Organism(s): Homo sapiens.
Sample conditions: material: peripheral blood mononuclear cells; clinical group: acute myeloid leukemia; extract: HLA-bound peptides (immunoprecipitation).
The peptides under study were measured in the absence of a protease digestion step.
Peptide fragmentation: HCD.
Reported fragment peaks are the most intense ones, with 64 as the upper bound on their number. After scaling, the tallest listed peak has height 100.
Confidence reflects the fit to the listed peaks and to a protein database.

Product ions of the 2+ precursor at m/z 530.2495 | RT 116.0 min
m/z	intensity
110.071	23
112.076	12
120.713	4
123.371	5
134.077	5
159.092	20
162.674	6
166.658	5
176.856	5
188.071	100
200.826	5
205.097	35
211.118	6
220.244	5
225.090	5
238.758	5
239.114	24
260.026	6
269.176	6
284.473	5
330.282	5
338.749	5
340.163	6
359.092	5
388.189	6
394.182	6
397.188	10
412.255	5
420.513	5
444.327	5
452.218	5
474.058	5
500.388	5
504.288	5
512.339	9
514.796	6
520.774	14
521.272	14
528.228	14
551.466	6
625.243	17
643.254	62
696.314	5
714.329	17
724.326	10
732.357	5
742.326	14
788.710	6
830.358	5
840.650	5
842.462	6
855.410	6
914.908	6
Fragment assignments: 205.10 y1 +W; 239.11 b2 +HT; 340.16 b3 +T; 397.19 b4 +G; 528.23 b5 +M; 643.25 b6 +D; 742.33 b7 +V; 855.41 b8 +L; 625.24 b6-H2O; 724.33 b7-H2O; 211.12 a2; 714.33 a7; 110.07 imm. H; 159.09 imm. W
Proposed peptide: HTTGMDVLW, very high
Mods: none; Calculated monoisotopic mass: 1058.4855 Da; Precursor mass error: -1.0 ppm; Explained intensity: 45%; Bonds covered: 7 of 8; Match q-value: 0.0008; Protein: UDP-N-acetylglucosamine--peptide N-acetylglucosaminyltransferase 110 kDa subunit (OGT, O15294)